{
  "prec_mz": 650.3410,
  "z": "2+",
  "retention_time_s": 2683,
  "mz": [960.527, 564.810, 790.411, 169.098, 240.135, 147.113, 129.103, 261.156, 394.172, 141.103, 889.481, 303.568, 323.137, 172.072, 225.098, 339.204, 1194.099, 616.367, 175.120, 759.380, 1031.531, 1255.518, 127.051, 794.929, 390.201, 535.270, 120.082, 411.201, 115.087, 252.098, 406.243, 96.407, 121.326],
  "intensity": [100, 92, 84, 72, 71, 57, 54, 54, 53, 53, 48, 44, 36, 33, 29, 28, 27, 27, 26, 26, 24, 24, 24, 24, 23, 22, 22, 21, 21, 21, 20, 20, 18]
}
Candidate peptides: {"GNPAAVC[+71.0371]LLENK": "99%"}
Modified residues: propionamide on C7 | Chemical formula: C55H94N16O18S | Intensity explained: 71% | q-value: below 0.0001 | Source protein: Phenazine biosynthesis-like domain-containing protein (PBLD, Q2HJF4) | Position in protein: 18-29
Matched peaks: 129.10 y1-H2O, 141.10 int(PA-CO), 147.11 y1, 169.10 int(PA), 172.07 b2, 240.14 int(PAA), 252.10 b3-NH3, 261.16 y2, 323.14 b4-NH3, 339.20 int(PAAV), 390.20 y3, 394.17 b5-NH3, 411.20 b5, 564.81 y10 2+, 616.37 y5, 790.41 y6, 889.48 y7, 960.53 y8

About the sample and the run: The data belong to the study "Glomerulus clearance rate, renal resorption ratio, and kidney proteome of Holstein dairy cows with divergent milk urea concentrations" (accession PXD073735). Sampled organism(s): Bos taurus. Sample conditions: strain: German Holstein; material: kidney cortex and medulla; medium: total mixed ration, 15% crude protein. Cleavage enzyme: trypsin. Mass spectrometer: Q Exactive HF.